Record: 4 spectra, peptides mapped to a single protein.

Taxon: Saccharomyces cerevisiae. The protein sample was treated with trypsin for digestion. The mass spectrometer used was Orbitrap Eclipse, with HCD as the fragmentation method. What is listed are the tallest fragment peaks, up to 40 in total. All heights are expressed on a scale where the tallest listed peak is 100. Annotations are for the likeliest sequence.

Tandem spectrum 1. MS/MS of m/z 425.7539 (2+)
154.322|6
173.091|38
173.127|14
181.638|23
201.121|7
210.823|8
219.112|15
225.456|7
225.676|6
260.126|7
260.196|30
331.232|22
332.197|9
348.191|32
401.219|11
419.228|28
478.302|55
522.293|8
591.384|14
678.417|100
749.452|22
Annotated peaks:
y6 678.417
y4 478.302
b2 173.091
int SIF 348.191
y2 260.196
int ASIF 419.228
y3 331.232
y7 749.452
int FA 219.112
int SI-28 173.127
y5 591.384
int IFA 332.197
int SI 201.121
b3 260.126
Best match: TASIFALK
Posterior probability: 99%

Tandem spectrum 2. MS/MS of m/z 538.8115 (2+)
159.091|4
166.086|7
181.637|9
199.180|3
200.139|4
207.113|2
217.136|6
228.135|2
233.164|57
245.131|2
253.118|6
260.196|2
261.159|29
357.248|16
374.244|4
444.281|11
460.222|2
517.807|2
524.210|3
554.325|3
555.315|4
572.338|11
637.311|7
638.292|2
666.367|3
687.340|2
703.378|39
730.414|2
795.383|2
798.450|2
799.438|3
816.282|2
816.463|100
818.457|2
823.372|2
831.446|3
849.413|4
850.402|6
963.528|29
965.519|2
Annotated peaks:
y7 816.463
a2 233.164
y6 703.378
y8 963.528
b2 261.159
y3 357.248
y5 572.338
y4 444.281
int LM-28 217.136
b3 374.244
y5-17 555.315
y5-18 554.325
y7-17 799.438
int LMQS 460.222
y2 260.196
int LM 245.131
y7-18 798.450
Best match: IFLMQSPLK
Posterior probability: 99%

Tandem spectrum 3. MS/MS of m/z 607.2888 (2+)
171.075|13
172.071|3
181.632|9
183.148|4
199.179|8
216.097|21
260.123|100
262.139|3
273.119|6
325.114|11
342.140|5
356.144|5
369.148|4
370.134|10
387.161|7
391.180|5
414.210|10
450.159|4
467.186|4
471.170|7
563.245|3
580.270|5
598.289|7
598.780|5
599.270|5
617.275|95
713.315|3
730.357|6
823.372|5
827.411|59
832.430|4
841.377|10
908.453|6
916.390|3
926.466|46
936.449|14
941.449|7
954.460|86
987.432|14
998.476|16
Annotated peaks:
y5 617.275
y7 827.411
b2 216.097
y9 998.476
b4-17 370.134
y7^2 414.210
int PEED 471.170
b4 387.161
y8 941.449
b3 273.119
y6 730.357
y3 391.180
int PEE 356.144
y5-18 599.270
b6-17 580.270
b5-17 467.186
b4-18 369.148
int NG 172.071
y2 262.139
Best match: TNGNPIPEEDK
Posterior probability: 99%

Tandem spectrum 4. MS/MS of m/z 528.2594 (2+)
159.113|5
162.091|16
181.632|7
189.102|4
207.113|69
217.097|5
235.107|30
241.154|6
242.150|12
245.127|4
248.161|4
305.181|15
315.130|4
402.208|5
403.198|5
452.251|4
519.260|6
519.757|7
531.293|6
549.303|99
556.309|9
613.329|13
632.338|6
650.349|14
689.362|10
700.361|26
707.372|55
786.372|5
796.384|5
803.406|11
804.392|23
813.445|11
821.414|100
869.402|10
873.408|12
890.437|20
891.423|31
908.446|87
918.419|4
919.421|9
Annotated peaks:
y8 821.414
y5 549.303
y9 908.446
a2 207.113
y7 707.372
y9-17 891.423
b2 235.107
y8-17 804.392
y9-18 890.437
y3 305.181
y6 650.349
y8-18 803.406
y7-18 689.362
precursor-18^2 13C 519.757
precursor-18^2 519.260
y6-18 632.338
y5-18 531.293
int GTPF 403.198
y8-18^2 402.208
b2-18 217.097
y2 248.161
int PF 245.127
y4 452.251
Best match: FSNGTPFGTK
Posterior probability: 99%

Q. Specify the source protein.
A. Target of rapamycin complex 1 subunit KOG1 (KOG1, P38873).